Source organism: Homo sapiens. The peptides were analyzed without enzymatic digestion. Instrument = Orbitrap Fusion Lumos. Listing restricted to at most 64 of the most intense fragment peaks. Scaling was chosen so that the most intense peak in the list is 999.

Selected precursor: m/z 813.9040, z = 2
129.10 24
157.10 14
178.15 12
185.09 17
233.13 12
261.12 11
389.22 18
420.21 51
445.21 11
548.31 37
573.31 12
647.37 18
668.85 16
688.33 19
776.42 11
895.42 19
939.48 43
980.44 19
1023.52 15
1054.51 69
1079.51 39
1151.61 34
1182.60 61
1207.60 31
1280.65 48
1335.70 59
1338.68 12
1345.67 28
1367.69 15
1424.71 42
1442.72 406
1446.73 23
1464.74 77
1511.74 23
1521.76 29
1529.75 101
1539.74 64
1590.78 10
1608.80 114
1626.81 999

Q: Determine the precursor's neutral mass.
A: (m/z − 1.00728) × 2 = 1625.793 Da.

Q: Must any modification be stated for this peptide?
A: No.

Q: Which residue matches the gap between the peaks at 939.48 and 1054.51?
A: The gap equals 115.03 and corresponds to aspartate (D), which has a residue mass of 115.03.

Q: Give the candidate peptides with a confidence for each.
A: PSPYKDYEVKKEGS (secure, 99%)

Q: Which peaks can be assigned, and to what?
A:
ion	m/z
a2	157.10
b2	185.09
int. PY-CO	233.13
int. PY	261.12
int. PYK	389.22
y4	420.21
b4	445.21
y5	548.31
b5	573.31
y6	647.37
b6	688.33
y7	776.42
y8	939.48
b8	980.44
y9	1054.51
b9	1079.51
y10	1182.60
b10	1207.60
b11	1335.70
y11	1345.67
y12-H2O	1424.71
y12	1442.72
b12-H2O	1446.73
b12	1464.74
y13-H2O	1511.74
b13	1521.76
y13	1529.75
prec	1626.81

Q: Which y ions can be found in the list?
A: y4, y5, y6, y7, y8, y9, y10, y11, y12 and y13.

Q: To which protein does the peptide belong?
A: Retinoic acid-induced protein 3 (GPRC5A, Q8NFJ5), residues 344 to 357.